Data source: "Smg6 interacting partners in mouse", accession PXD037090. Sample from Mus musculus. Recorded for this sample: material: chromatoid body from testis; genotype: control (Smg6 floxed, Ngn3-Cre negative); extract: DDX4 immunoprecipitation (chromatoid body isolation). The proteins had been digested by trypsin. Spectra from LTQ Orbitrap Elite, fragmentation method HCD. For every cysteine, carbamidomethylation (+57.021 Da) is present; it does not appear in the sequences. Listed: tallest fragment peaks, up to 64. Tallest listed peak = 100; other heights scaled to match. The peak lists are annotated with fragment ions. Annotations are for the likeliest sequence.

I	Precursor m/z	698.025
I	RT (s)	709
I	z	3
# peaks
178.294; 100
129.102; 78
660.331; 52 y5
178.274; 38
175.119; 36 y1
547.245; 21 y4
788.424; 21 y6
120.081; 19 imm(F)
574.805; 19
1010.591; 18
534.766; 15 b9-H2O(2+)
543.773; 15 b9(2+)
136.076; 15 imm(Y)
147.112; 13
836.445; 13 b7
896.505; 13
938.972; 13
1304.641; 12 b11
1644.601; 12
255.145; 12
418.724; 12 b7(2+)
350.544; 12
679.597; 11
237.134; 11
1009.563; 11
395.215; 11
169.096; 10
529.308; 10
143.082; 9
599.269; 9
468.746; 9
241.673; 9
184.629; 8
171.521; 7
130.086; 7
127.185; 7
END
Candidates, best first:
#1 LHRQTAEYSAFKLENER, probability 90%
Mods: none; Molecular formula: C91H142N28O29; Bond coverage: 6 of 16; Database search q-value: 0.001; Neutral mass: 2091.053 Da; Order not shown by the fragments: L1-E7, Y8-S9, A10-F11, E14-E16